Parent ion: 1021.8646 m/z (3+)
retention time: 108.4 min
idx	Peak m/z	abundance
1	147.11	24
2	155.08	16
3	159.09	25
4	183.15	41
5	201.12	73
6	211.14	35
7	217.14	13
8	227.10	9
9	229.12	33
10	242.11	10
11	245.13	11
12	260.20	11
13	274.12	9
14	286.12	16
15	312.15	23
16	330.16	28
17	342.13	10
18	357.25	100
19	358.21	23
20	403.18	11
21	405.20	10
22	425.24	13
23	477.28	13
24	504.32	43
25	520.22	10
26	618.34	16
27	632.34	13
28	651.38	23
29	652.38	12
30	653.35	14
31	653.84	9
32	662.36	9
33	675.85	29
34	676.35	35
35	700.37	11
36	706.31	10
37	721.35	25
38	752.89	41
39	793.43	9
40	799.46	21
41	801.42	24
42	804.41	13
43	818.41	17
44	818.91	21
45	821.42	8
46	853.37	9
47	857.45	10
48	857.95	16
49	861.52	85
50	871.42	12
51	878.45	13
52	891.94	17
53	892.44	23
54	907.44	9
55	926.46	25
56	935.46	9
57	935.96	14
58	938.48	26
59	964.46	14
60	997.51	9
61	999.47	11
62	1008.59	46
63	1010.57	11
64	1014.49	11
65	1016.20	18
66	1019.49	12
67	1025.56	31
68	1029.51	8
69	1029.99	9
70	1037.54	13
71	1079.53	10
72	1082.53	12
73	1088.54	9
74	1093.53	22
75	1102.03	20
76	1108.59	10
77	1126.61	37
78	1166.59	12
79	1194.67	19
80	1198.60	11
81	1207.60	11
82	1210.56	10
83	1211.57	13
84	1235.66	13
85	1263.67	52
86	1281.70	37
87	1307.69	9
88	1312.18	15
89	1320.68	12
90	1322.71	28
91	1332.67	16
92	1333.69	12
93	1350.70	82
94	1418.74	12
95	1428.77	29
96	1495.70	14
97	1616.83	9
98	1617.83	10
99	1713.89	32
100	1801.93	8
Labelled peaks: {"147.11": "y1", "155.08": "internal PG", "159.09": "imm. W", "183.15": "internal PI-CO", "201.12": "a2", "211.14": "internal PI", "227.10": "internal PE", "229.12": "b2", "242.11": "internal SPG", "245.13": "internal FP", "260.20": "y2", "274.12": "internal SW", "286.12": "internal PGM", "312.15": "b3-H2O", "330.16": "b3", "357.25": "y3", "358.21": "internal FPI", "425.24": "b4-H2O", "504.32": "y4", "520.22": "internal PGMFS", "632.34": "b11²⁺", "651.38": "y5", "675.85": "b12²⁺", "676.35": "b12²⁺+i", "752.89": "b14²⁺", "799.46": "b7", "818.41": "b15²⁺", "818.91": "b15²⁺+i", "857.45": "y14²⁺", "857.95": "y14²⁺+i", "861.52": "y7", "891.94": "b16²⁺", "892.44": "y15-NH3²⁺", "926.46": "b17-H2O²⁺", "935.46": "b17²⁺", "935.96": "b17²⁺+i", "1008.59": "y8", "1016.20": "p-NH3³⁺", "1019.49": "b18-H2O²⁺", "1025.56": "b9", "1093.53": "b19-NH3²⁺", "1102.03": "b19²⁺", "1108.59": "b10-H2O", "1126.61": "b10", "1194.67": "y9", "1198.60": "b21-NH3²⁺", "1263.67": "b11", "1281.70": "y10", "1322.71": "a12", "1332.67": "b12-H2O", "1350.70": "b12", "1428.77": "y11", "1616.83": "y13", "1617.83": "y13+i", "1713.89": "y14"}
Best match: DITLSIRPETHSPGMFSWFPIFFPIK
Confidence: 99%
PTMs: none | Calculated mass: 3062.5728 Da | Precursor mass error: -0.3 ppm | Explained intensity: 73% | Backbone bonds with an ion: 19 of 25 | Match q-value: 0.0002 | From protein: Protein arginine N-methyltransferase 5 (Prmt5, A6KGU5) | Protein positions: 562-587 | Measured neutral mass: 3062.572 Da

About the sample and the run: This sample is of Rattus norvegicus origin. The study asks how the activated GLP-1 receptor in pancreatic beta cells links to mitochondrial remodelling. Anti-FLAG co-immunoprecipitates from rat INS-1 832/3 cells stably expressing SNAP/FLAG-tagged human GLP-1R were analysed by label-free LC-MS/MS to define receptor interactors under vehicle versus brief agonist stimulation. Experimental condition: material: beta cell line (insulinoma cells); extract: anti-FLAG co-immunoprecipitate, on-bead tryptic digest. Digest: trypsin. Instrument used: Q Exactive. Fragmentation used: HCD.